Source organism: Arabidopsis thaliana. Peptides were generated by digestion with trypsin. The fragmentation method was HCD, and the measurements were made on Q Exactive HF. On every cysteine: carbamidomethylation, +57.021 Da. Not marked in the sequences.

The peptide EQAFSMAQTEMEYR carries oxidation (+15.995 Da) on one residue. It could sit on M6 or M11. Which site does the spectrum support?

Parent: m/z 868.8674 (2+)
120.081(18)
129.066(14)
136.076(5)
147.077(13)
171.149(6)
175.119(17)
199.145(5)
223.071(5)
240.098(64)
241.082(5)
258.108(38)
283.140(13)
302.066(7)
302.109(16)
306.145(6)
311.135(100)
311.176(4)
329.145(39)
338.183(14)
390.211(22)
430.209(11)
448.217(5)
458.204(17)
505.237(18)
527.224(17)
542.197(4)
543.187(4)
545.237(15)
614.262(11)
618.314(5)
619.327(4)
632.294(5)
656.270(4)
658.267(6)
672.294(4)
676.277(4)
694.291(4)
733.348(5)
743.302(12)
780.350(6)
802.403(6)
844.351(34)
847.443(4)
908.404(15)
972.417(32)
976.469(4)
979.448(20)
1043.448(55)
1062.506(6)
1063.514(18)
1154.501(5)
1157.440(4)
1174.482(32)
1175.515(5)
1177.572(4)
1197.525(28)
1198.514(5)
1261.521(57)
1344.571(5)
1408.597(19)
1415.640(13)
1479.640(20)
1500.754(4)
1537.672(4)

Position of the modification: M11. Written out: EQAFSMAQTEM(+15.99)EYR. M11 fits y6 at 844.351, y7 at 972.417 and y8 at 1043.448; the alternative, M6, fails to.

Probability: 99%
Assigned peaks: 175.119 y1, 338.183 y2, 614.262 y4, 743.302 y5, 844.351 y6, 972.417 y7, 1043.448 y8, 1174.482 y9, 1261.521 y10, 1408.597 y11, 1479.640 y12, 258.108 b2, 329.145 b3, 694.291 b6, 780.350 y6-CH4SO, 979.448 y8-CH4SO, 1197.525 y10-CH4SO, 240.098 b2-H2O, 241.082 b2-NH3, 311.135 b3-H2O, 458.204 b4-H2O, 545.237 b5-H2O, 676.277 b6-H2O, 306.145 int(AFS), 120.081 F immonium, 136.076 Y immonium